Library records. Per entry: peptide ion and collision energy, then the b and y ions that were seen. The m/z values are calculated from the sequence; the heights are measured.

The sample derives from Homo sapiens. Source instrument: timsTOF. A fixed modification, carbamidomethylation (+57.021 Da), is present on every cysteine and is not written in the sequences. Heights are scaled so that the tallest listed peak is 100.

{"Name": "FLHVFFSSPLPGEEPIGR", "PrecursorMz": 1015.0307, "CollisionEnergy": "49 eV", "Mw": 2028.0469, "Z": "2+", "MZ": [398.219,442.277,497.287,571.320,644.355,700.362,757.384,791.424,854.437,878.456,965.488,1064.573,1151.605,1238.638,1532.774], "i": [100,42,42,47,50,82,78,59,20,39,31,61,46,55,28], "annotation": ["b3","y4","b4","y5","b5","y6","y7","b6","y8","b7","b8","y10","y11","y12","y14"]}

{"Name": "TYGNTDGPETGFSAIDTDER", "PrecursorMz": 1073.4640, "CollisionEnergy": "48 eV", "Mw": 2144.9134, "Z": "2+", "MZ": [304.162,419.188,520.236,537.230,635.263,652.257,709.279,748.347,819.384,906.416,935.374,1053.485,1110.506,1211.554,1240.512,1327.544,1609.698], "i": [75,59,71,9,100,75,65,45,42,46,34,25,76,46,25,27,31], "annotation": ["y2","y3","y4","b5","y5","b6","b7","y6","y7","y8","b9","y9","y10","y11","b12","b13","y15"]}

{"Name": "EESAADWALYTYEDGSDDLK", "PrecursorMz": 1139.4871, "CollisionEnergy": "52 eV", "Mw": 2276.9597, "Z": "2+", "MZ": [417.162,488.199,490.251,577.283,603.226,634.304,749.331,789.305,860.342,878.374,973.426,1041.437,1142.485,1305.548,1418.632], "i": [44,43,100,62,83,77,27,96,35,11,43,56,28,11,14], "annotation": ["b4","b5","y4","y5","b6","y6","y7","b7","b8","y8","b9","y9","y10","y11","y12"]}

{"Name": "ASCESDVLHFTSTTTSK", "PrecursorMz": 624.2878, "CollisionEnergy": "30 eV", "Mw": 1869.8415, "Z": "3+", "MZ": [436.240,505.251,573.748,611.327,624.272,624.320,712.357,725.368,776.878,819.359,856.893,872.436,900.409,1009.495], "i": [29,50,21,57,58,37,74,39,99,63,48,43,100,30], "annotation": ["y4","y9 2+","b10 2+","y11 2+","b11 2+","y6","y13 2+","y7","y14 2+","b15 2+","y15 2+","y8","y16 2+","y9"]}

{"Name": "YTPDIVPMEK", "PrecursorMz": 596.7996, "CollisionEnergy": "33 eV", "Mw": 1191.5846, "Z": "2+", "MZ": [407.196,477.198,504.249,590.282,689.350,716.401,831.428,928.481], "i": [25,39,100,25,29,40,38,12], "annotation": ["y3","b4","y4","b5","b6","y6","y7","y8"]}

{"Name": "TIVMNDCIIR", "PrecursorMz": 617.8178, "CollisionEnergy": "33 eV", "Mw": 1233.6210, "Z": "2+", "MZ": [215.139,288.203,314.207,445.248,561.318,674.318,676.345,790.388,921.428,1020.497,1133.581], "i": [18,32,28,17,37,33,14,94,53,100,26], "annotation": ["b2","y2","b3","b4","y4","b6","y5","y6","y7","y8","y9"]}

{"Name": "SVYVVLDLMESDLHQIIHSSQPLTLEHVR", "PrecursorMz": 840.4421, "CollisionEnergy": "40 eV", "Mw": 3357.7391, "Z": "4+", "MZ": [350.171,411.246,449.239,482.782,540.289,548.308,702.373,815.457,879.487,948.016,964.557,1004.558,1105.587,1149.586,1235.629,1236.618], "i": [38,34,75,94,8,10,44,54,100,44,62,82,62,86,47,84], "annotation": ["b3","y3","b4","y8 2+","y4","b5","y12 2+","y14 2+","y15 2+","y16 2+","y8","y17 2+","y19 2+","b10","y21 2+","b11"]}

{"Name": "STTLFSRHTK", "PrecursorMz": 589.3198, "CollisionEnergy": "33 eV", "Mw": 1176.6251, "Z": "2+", "MZ": [189.087,290.135,550.287,637.319,775.421,793.420,888.505,930.479,989.553,1031.527,1090.600], "i": [27,71,24,26,28,12,100,6,49,14,29], "annotation": ["b2","b3","b5","b6","y6","b7","y7","b8","y8","b9","y9"]}

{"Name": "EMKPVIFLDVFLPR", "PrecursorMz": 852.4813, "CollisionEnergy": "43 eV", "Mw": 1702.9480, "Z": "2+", "MZ": [385.256,389.185,486.238,532.324,585.307,631.393,698.391,746.420,845.459,859.504,958.543,1006.572,1073.570,1119.656,1218.724,1315.777], "i": [38,24,16,25,21,100,36,25,33,18,18,52,11,12,4,16], "annotation": ["y3","b3","b4","y4","b5","y5","b6","y6","b7","y7","b8","y8","b9","y9","y10","y11"]}

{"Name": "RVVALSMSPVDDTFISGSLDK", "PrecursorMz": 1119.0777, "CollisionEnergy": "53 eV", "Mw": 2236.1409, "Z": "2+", "MZ": [462.256,519.277,606.309,757.439,866.462,1040.592,1082.536,1155.619,1197.563], "i": [95,97,67,65,47,100,48,47,37], "annotation": ["y4","y5","y6","b7","y8","b10","y10","b11","y11"]}